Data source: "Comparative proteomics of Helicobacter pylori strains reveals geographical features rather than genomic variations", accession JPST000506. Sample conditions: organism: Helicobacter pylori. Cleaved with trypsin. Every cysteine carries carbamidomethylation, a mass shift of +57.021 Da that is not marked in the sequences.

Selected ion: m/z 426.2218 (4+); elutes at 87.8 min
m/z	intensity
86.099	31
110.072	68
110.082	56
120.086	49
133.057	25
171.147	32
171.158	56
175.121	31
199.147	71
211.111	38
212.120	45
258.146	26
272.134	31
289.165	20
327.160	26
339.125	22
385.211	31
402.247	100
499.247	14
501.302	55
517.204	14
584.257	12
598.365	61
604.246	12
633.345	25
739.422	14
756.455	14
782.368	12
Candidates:
1. VVVSASDCQGTPVLNR (high)
PTMs: only the fixed ones
Elemental formula: C70H120N22O25S
Theoretical neutral mass: 1700.8516 Da
Matched intensity: 43%
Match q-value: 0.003
Measured neutral mass: 1700.858 Da
Residues the ladder does not order: V3-Q9, G10-T11, P12-V13
Explained peaks: {"175.12": "y1+", "289.17": "y2+", "402.25": "y3+", "598.37": "y5+", "756.46": "y7+", "199.15": "b2+", "272.13": "y2-NH3+", "739.42": "y7-NH3+", "171.15": "a2+", "258.15": "internal VSA", "86.10": "immonium L/I"}